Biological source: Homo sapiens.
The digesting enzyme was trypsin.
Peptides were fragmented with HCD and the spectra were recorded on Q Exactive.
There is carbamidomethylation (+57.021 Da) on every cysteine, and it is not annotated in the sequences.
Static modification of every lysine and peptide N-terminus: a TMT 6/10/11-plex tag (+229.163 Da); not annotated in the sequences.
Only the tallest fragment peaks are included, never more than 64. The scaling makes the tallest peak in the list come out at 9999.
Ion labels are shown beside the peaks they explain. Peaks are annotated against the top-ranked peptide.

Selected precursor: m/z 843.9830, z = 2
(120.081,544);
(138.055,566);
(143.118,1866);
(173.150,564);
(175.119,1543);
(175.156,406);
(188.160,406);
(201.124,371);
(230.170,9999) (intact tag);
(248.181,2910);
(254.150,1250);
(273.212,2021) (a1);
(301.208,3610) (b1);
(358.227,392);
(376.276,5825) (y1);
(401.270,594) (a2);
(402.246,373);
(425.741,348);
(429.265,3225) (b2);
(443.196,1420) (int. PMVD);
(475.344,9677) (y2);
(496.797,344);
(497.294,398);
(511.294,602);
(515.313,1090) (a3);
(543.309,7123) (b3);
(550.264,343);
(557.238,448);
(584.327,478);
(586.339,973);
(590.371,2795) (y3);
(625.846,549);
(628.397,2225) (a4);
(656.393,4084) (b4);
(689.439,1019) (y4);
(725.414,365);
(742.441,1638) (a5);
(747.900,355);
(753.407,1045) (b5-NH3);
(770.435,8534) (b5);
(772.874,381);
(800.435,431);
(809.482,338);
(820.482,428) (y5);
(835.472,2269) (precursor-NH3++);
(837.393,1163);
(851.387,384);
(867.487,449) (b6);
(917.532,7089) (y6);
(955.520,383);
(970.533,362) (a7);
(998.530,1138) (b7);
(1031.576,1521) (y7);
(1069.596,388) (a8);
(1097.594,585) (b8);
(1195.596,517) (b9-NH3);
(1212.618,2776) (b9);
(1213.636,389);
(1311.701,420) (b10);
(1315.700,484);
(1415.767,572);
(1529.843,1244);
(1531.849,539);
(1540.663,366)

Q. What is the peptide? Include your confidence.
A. AQNLNPMVDVK
Estimated probability: 99%

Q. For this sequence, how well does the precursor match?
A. The calculated value is m/z 843.9843, and the resulting error is -1.5 ppm.

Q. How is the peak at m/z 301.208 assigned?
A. At m/z 301.208 the ion is b1, which denotes the first residue (A), charge 1+.